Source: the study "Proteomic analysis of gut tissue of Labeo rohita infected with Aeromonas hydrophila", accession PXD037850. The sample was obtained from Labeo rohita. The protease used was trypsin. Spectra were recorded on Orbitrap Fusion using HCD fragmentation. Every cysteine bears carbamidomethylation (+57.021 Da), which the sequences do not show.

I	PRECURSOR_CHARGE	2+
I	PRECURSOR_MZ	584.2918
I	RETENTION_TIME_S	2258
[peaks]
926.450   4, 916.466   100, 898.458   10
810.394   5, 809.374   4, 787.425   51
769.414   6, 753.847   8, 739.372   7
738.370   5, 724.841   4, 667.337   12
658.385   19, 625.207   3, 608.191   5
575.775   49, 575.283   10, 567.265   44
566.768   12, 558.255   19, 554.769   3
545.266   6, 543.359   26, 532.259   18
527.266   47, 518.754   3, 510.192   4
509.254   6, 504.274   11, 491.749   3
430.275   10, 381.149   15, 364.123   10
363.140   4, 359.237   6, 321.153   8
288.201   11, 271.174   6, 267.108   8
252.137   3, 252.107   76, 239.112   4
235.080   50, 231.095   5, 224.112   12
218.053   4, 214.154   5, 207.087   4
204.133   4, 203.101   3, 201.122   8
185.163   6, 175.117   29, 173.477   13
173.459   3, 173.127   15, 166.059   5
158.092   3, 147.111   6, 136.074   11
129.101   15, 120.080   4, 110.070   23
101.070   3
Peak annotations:
175.117: y1
288.201: y2
359.237: y3
430.275: y4
543.359: y5
658.385: y6
787.425: y7
916.466: y8
527.266: y9^2
252.107: b2
381.149: b3
510.192: b4
158.092: y1-NH3
271.174: y2-NH3
769.414: y7-H2O
898.458: y8-H2O
518.754: y9-NH3^2
235.080: b2-NH3
363.140: b3-H2O
364.123: b3-NH3
608.191: b5-NH3
224.112: a2
575.283: precursor-H2O^2
575.775: precursor-NH3^2
239.112: internal HE-CO
267.108: internal HE
110.070: H immonium
Call: NHEEDLAALR - firm, 99%
Modifications: none
Elemental formula: C48H78N16O18
Calculated mass: 1166.5680 Da
Precursor error: +0.9 ppm
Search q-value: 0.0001
Precursor neutral mass: 1166.569 Da
Stretches of unproven order: none